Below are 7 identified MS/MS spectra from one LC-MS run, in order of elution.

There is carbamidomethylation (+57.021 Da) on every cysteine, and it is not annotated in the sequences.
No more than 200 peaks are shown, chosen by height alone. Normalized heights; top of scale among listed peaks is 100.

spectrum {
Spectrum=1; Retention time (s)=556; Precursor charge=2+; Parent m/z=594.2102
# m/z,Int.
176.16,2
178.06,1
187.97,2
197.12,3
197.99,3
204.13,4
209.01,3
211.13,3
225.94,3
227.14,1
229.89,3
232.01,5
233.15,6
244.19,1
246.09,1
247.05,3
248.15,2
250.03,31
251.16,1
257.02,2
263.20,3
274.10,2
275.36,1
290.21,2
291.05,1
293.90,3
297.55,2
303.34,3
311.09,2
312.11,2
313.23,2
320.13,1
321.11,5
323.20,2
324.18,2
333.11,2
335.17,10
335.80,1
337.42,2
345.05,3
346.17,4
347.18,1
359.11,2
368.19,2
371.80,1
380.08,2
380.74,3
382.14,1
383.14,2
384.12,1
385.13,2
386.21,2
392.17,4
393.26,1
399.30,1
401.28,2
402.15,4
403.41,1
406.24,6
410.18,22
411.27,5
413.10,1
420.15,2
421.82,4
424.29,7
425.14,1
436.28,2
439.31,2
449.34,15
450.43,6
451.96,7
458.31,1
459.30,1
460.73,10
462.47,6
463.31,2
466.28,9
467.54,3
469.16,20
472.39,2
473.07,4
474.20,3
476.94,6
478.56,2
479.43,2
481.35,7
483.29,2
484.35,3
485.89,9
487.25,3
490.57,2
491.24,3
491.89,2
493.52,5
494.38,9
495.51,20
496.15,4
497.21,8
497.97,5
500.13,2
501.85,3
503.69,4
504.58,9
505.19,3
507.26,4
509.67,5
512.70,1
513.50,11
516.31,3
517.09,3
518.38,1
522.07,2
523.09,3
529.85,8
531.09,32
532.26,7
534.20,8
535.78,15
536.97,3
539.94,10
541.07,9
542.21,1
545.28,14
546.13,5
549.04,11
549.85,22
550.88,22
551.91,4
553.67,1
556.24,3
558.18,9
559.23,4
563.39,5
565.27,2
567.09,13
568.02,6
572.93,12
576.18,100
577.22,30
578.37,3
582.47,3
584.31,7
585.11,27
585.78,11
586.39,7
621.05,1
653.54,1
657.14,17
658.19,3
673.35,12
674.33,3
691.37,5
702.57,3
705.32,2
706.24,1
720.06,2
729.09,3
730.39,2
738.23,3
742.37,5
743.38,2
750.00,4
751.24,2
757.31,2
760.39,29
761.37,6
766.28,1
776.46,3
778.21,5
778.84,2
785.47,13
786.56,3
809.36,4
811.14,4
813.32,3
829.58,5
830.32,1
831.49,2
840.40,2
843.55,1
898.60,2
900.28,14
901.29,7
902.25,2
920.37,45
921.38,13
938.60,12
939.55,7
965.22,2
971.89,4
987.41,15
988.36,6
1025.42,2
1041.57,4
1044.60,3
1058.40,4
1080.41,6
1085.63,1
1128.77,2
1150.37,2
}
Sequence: EASDKCSCCA (very strong, 99%)
Marked peaks:
| m/z | ion |
|---|---|
| 250.03 | y2 |
| 410.18 | y3 |
| 497.21 | y4 |
| 657.14 | y5 |
| 785.47 | y6 |
| 900.28 | y7 |
| 987.41 | y8 |
| 494.38 | y8(2+) |
| 1058.40 | y9 |
| 529.85 | y9(2+) |
| 531.09 | b5 |
| 691.37 | b6 |
| 938.60 | b8 |
| 549.85 | b9(2+) |
| 385.13 | b4-H2O |
| 673.35 | b6-H2O |
| 760.39 | b7-H2O |
| 920.37 | b8-H2O |
| 1080.41 | b9-H2O |
| 585.11 | p-H2O(2+) |
| 411.27 | y3 13C |
| 532.26 | b5 13C |
| 658.19 | y5 13C |
| 786.56 | y6 13C |
| 901.29 | y7 13C |
| 921.38 | b8-H2O 13C |
| 939.55 | b8 13C |
| 988.36 | y8 13C |

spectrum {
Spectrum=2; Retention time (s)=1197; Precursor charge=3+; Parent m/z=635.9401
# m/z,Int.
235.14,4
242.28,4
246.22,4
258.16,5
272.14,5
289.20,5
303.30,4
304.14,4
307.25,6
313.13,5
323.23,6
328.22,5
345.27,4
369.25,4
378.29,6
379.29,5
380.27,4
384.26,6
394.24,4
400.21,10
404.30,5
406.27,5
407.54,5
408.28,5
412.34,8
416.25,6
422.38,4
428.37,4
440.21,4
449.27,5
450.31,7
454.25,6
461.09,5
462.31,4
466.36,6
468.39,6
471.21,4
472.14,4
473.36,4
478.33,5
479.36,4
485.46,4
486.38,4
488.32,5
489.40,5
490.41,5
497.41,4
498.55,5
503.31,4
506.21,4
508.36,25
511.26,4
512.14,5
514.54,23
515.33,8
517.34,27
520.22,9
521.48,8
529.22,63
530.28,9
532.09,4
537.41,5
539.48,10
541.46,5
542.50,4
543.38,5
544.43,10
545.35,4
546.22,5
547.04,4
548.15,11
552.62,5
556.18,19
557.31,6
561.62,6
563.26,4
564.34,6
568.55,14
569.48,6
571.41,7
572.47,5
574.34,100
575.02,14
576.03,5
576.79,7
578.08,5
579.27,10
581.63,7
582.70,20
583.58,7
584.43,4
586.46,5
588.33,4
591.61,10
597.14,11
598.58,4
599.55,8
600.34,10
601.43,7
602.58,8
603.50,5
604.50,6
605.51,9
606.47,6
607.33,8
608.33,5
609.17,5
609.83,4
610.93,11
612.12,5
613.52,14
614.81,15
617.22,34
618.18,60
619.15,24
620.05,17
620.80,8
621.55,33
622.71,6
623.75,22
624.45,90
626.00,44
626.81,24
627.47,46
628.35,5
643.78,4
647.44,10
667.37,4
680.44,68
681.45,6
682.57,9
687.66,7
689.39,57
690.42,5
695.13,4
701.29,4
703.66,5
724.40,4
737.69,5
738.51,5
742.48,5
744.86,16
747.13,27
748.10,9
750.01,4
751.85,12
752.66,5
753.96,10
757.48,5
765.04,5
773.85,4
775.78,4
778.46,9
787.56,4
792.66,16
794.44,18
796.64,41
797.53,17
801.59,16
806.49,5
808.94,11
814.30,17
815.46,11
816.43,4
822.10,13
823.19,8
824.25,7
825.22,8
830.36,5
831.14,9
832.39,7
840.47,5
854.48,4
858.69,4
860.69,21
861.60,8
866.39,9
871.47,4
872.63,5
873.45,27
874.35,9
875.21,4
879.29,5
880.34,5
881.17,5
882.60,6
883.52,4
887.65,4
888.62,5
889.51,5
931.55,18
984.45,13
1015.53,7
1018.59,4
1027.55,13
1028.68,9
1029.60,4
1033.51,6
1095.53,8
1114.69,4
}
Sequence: AAEQEPSCPGTCDVQTR (very strong, 99%)
Marked peaks:
| m/z | ion |
|---|---|
| 503.31 | y4 |
| 618.18 | y5 |
| 778.46 | y6 |
| 879.29 | y7 |
| 1033.51 | y9 |
| 517.34 | y9(2+) |
| 597.14 | y10(2+) |
| 689.39 | y12(2+) |
| 753.96 | y13(2+) |
| 272.14 | b3 |
| 400.21 | b4 |
| 529.22 | b5 |
| 626.00 | b6 |
| 1027.55 | b10 |
| 751.85 | b14(2+) |
| 866.39 | b16(2+) |
| 873.45 | b8 or y15-H2O(2+) |
| 530.28 | b5 13C |
| 619.15 | y5 13C |
| 626.81 | b6 13C |
| 1028.68 | b10 13C |

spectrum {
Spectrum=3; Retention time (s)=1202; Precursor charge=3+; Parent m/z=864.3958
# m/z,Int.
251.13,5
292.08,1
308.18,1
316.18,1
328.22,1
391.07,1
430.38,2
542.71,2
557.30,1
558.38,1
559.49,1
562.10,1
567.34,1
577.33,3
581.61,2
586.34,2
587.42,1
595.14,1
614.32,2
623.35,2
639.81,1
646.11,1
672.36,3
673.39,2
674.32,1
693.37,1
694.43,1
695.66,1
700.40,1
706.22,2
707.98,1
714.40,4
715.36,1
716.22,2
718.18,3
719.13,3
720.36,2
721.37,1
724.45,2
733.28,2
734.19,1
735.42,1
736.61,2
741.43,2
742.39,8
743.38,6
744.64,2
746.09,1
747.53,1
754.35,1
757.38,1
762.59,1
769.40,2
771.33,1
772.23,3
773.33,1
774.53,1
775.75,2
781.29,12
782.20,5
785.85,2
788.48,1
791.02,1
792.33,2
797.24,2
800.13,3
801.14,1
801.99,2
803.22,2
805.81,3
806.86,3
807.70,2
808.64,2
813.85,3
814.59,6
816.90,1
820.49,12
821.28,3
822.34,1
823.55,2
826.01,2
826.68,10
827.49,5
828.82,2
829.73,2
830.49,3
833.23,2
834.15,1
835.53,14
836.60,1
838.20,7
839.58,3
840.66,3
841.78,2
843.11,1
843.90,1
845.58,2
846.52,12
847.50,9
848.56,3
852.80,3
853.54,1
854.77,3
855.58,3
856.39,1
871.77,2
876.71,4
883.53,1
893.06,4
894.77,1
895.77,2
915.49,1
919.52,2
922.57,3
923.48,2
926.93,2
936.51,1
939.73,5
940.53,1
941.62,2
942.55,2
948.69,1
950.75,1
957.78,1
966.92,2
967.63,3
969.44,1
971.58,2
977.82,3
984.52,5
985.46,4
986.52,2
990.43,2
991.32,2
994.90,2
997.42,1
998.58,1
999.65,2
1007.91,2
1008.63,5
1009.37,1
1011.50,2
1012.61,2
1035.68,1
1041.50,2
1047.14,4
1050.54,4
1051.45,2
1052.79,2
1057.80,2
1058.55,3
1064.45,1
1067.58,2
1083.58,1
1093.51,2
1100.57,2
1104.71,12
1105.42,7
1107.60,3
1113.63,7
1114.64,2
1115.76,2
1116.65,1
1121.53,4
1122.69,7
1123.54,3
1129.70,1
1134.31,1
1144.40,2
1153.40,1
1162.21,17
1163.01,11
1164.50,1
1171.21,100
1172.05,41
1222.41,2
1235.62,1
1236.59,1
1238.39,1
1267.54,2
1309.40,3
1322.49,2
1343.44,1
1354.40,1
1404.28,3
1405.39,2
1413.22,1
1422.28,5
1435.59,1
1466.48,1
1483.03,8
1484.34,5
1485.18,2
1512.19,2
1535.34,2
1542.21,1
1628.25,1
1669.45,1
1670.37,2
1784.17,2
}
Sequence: LHPESKDDKHGGYENAVHSGALDD (very strong, 99%)
Marked peaks:
| m/z | ion |
|---|---|
| 577.33 | y6 |
| 714.40 | y7 |
| 835.53 | y16(2+) |
| 893.06 | y17(2+) |
| 1122.69 | y21(2+) |
| 1171.21 | y22(2+) |
| 781.29 | y22(3+) |
| 251.13 | b2 |
| 922.57 | b8 |
| 1050.54 | b9 |
| 1115.76 | b21(2+) |
| 820.49 | b23(3+) |
| 1162.21 | y22-H2O(2+) |
| 826.68 | y16-H2O(2+) or y23(3+) |
| 715.36 | y7 13C |
| 923.48 | b8 13C |
| 1051.45 | b9 13C |

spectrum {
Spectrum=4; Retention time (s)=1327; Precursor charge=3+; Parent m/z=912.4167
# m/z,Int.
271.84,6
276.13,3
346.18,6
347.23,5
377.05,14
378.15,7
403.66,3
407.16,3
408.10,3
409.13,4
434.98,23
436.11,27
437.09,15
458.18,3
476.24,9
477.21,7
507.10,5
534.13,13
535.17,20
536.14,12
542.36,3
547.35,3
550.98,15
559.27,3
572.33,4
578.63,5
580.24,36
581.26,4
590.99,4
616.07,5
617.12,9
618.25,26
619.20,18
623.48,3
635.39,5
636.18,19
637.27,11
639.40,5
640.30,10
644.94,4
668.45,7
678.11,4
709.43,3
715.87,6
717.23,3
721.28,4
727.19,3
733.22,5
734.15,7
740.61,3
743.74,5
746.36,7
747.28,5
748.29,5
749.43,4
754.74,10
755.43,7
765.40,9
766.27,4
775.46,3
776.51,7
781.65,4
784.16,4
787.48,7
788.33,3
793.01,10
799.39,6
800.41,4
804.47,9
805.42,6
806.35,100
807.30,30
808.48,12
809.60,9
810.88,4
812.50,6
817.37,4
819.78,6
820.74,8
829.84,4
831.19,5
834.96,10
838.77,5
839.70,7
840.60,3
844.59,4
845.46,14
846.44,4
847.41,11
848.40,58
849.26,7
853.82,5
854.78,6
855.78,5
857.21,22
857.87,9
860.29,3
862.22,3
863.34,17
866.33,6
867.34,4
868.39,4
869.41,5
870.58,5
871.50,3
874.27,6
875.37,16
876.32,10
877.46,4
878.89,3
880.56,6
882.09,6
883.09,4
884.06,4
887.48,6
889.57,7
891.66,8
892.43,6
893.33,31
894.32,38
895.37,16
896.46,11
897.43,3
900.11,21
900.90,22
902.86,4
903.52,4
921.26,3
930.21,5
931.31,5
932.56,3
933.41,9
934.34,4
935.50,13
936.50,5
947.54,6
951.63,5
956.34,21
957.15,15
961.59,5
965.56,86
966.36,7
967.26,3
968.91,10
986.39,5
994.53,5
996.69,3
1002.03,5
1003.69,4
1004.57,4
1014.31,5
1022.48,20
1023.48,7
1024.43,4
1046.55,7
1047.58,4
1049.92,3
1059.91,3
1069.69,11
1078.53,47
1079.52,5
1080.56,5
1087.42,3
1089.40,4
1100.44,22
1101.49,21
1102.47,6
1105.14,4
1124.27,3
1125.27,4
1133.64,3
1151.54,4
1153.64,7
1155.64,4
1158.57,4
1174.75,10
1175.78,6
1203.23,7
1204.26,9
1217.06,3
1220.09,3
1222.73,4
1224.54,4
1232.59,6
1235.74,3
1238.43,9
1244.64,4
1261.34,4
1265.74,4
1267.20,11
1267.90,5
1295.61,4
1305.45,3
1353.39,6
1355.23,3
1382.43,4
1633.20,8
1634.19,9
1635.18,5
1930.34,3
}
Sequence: SVEPTREPGAEAESGSESEPEPGPGPR (very strong, 99%)
Marked peaks:
| m/z | ion |
|---|---|
| 580.24 | y6 |
| 709.43 | y7 |
| 806.35 | y8 |
| 935.50 | y9 |
| 1022.48 | y10 |
| 1151.54 | y11 |
| 1238.43 | y12 |
| 1295.61 | y13 |
| 968.91 | y20(2+) |
| 799.39 | b7 |
| 1224.54 | b12 |
| 793.01 | b16(2+) |
| 857.21 | b17(2+) |
| 900.90 | b18(2+) |
| 965.56 | b19(2+) |
| 1078.53 | b21(2+) |
| 1204.26 | b24(2+) |
| 847.41 | y17-H2O(2+) |
| 848.40 | b17-H2O(2+) |
| 956.34 | b19-H2O(2+) |
| 1069.69 | b21-H2O(2+) |
| 891.66 | y18(2+) or b18-H2O(2+) |
| 581.26 | y6 13C |
| 800.41 | b7 13C |
| 807.30 | y8 13C |
| 936.50 | y9 13C |
| 1023.48 | y10 13C |

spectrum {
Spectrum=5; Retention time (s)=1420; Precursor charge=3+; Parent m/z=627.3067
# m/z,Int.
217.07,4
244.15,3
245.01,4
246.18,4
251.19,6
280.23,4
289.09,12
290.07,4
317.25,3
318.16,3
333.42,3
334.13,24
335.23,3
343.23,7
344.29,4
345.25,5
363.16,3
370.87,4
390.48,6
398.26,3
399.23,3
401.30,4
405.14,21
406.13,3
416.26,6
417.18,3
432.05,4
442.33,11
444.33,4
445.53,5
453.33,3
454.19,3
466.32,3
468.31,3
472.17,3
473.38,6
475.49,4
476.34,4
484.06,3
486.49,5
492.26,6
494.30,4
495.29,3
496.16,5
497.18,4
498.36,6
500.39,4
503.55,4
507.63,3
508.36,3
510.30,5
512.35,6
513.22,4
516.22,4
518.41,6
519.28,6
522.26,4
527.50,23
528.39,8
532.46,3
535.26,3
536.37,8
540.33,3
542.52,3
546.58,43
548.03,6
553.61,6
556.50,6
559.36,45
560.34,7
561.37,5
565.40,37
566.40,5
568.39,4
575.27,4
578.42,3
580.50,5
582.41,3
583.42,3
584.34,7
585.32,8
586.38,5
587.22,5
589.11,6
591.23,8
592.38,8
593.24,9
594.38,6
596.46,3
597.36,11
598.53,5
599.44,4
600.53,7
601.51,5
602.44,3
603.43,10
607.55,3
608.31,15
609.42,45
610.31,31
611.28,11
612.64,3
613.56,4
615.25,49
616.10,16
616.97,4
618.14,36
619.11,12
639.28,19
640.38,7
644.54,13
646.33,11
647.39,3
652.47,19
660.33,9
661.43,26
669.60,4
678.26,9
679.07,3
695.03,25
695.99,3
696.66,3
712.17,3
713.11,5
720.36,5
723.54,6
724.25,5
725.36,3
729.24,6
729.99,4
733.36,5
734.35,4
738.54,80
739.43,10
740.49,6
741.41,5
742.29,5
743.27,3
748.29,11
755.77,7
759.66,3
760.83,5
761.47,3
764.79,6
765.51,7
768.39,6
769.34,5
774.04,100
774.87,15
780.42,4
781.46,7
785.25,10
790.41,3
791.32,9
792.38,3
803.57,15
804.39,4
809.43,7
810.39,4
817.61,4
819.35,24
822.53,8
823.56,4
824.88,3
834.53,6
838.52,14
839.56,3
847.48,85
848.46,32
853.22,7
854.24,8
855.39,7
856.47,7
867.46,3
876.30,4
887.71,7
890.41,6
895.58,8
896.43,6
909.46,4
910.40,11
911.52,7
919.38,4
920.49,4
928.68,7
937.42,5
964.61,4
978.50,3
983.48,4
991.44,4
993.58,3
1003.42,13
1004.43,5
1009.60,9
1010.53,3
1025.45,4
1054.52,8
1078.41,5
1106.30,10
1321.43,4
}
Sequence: DAFASTSEGPEKTPVSTR (very strong, 99%)
Marked peaks:
| m/z | ion |
|---|---|
| 363.16 | y3 |
| 559.36 | y5 |
| 660.33 | y6 |
| 536.37 | y10(2+) |
| 644.54 | y12(2+) |
| 695.03 | y13(2+) |
| 738.54 | y14(2+) |
| 774.04 | y15(2+) |
| 847.48 | y16(2+) |
| 565.40 | y16(3+) |
| 334.13 | b3 |
| 405.14 | b4 |
| 492.26 | b5 |
| 593.24 | b6 |
| 546.58 | b11(2+) |
| 661.43 | b13(2+) |
| 527.50 | y10-H2O(2+) |
| 838.52 | y16-H2O(2+) |
| 791.32 | b8-H2O |
| 406.13 | b4 13C |
| 560.34 | y5 13C |
| 792.38 | b8-H2O 13C |

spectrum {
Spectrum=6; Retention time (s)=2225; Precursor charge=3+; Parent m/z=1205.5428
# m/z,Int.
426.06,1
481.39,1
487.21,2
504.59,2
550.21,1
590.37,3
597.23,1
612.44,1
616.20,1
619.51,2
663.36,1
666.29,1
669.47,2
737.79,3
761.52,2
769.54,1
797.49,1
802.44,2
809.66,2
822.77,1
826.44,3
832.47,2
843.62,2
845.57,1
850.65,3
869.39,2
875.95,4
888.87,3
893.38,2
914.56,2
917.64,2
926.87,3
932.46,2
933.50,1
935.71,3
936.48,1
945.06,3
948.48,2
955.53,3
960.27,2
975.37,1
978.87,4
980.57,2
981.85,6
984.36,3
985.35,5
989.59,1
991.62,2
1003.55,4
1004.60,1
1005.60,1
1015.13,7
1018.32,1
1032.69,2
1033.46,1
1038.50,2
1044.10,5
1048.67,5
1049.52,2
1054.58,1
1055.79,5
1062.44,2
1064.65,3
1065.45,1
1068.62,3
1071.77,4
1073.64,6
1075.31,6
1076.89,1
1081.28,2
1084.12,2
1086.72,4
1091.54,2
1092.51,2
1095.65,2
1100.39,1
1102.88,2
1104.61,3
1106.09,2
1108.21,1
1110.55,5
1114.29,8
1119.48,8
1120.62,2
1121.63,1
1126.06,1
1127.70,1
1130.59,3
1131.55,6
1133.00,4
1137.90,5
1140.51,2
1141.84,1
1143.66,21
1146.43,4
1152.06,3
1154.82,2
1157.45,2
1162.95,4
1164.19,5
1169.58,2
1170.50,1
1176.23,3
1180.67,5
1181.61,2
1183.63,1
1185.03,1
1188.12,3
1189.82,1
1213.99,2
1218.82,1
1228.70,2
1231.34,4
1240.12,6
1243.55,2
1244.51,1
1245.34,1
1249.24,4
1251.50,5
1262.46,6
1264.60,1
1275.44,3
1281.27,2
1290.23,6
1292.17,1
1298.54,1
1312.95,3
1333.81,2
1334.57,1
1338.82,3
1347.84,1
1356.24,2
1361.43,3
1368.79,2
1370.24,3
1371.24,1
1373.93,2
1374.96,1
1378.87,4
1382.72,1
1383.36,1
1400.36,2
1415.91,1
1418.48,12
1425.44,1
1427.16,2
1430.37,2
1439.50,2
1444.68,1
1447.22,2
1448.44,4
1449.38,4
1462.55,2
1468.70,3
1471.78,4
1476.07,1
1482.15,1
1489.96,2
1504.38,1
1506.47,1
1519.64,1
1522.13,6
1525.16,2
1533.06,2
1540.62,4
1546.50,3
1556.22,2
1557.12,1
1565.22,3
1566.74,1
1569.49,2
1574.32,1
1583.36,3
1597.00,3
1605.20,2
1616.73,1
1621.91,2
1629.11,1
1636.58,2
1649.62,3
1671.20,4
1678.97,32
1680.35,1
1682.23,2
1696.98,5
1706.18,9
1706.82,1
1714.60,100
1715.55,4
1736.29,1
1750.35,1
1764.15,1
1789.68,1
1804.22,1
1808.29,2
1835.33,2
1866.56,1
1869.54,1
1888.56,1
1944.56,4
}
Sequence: NCM[Oxidation]LTTLCCGKNPLGDDEASATASKTETSQVAPA (very strong, 99%)
Marked peaks:
| m/z | ion |
|---|---|
| 1073.64 | y22(2+) |
| 1130.59 | y23(2+) |
| 1162.95 | b21(2+) |
| 1471.78 | b27(2+) |
| 1522.13 | b28(2+) |
| 1678.97 | b31(2+) |
| 1714.60 | b32(2+) |
| 1143.66 | b32(3+) |
| 1706.18 | b32-H2O(2+) or b32-NH3(2+) |

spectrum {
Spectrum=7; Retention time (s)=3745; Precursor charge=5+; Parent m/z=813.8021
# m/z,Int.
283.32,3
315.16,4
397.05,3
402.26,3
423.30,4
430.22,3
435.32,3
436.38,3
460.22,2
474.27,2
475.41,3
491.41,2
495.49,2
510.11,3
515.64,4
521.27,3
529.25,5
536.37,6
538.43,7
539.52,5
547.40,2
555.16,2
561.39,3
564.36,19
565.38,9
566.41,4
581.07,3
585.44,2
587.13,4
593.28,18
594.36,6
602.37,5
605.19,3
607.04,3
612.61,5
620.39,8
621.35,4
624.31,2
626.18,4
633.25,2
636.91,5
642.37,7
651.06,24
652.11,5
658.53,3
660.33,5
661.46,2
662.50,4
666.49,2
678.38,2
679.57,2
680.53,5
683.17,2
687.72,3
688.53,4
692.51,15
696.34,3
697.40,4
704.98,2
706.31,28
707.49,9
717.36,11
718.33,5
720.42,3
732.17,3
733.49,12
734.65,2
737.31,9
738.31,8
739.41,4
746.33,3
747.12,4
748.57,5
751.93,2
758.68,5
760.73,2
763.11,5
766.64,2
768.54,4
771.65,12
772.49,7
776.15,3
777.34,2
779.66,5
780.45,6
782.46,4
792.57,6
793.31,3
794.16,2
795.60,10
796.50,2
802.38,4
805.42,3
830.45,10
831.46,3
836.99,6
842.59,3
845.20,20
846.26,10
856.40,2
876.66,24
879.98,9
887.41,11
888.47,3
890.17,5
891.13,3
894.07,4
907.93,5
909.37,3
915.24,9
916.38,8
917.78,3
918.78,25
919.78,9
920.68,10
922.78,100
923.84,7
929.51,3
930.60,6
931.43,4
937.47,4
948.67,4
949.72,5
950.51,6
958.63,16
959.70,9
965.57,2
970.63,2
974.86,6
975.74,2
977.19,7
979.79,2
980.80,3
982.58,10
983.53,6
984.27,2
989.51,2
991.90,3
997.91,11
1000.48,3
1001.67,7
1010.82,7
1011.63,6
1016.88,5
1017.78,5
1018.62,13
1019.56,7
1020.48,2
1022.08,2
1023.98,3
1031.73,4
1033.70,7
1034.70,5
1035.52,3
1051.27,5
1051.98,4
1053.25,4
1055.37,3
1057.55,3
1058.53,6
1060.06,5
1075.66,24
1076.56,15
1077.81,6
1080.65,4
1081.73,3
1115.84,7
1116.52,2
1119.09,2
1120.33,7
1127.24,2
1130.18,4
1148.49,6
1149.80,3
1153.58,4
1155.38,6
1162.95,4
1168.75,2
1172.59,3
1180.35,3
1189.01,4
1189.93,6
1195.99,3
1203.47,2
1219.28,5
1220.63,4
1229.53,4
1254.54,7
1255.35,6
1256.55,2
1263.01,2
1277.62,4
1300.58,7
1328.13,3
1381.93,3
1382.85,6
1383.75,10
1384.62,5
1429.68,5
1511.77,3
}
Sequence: KVQHAPPEMGPQPCAEASWQFFMSDKPLHLSVSLSK (very strong, 99%)
Marked peaks:
| m/z | ion |
|---|---|
| 620.39 | y6 |
| 733.49 | y7 |
| 1080.65 | y10 |
| 771.65 | y14(2+) |
| 845.20 | y15(2+) |
| 918.78 | y16(2+) |
| 982.58 | y17(2+) |
| 922.78 | y24(3+) |
| 997.91 | y26(3+) |
| 564.36 | b5 |
| 887.41 | b8 |
| 1018.62 | b9 |
| 1172.59 | b11 |
| 651.06 | b12(2+) |
| 958.63 | b18(2+) |
| 1075.66 | b10 or y18(2+) |
| 565.38 | b5 13C |
| 621.35 | y6 13C |
| 734.65 | y7 13C |
| 888.47 | b8 13C |
| 1019.56 | b9 13C |
| 1081.73 | y10 13C |

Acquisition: The analysed material came from Rattus norvegicus. Experimental condition: strain: Brown Norway; material: retina. The digest was prepared with trypsin. Data acquired on LTQ Orbitrap Velos. Fragments were measured at unit resolution, so match them within 0.5 m/z.